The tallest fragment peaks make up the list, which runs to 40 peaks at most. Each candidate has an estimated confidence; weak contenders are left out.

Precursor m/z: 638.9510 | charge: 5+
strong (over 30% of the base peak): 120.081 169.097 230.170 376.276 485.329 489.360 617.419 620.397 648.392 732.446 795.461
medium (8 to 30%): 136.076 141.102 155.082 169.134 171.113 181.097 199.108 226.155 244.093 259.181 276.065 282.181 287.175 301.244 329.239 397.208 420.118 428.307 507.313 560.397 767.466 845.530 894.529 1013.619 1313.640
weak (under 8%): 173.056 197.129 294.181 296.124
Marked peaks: 376.28 is y1, 489.36 is y2, 560.40 is y3, 617.42 is y4, 329.24 is b1, 428.31 is b2, 485.33 is b3, 648.39 is b4, 795.46 is b5, 894.53 is b6, 1313.64 is b10, 301.24 is a1, 620.40 is a4, 767.47 is a5, 141.10 is PA-CO internal, 155.08 is GP internal, 169.10 is PA internal, 169.13 is PV-CO internal, 171.11 is GI internal, 181.10 is PT-H2O internal, 197.13 is PV internal, 199.11 is PT internal, 276.07 is C[Carbamidomethyl]D internal, 282.18 is PAI internal, 294.18 is PVP internal, 420.12 is SGC[Carbamidomethyl]D internal, 120.08 is F immonium, 136.08 is Y immonium, 230.17 is whole tag
Proposed sequence: [TMT6plex]-VVGYFVSGC[Carbamidomethyl]DPTIMGIGPVPAINGALK[TMT6plex] (90%)
Mods: a TMT 6/10/11-plex tag on the N-terminus, carbamidomethylation on C9 and a TMT 6/10/11-plex tag on K27; Mass error: -4.7 ppm; Share of listed intensity explained: 84%; Cleavages seen: 11 of 26; Species: Mus musculus; Precursor neutral mass: 3189.719 Da

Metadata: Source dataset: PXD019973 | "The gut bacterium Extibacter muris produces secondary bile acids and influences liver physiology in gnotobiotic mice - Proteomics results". organism=Mus musculus. The sample: material: liver. Protease for the digest: trypsin. The peptides were measured on Q Exactive HF.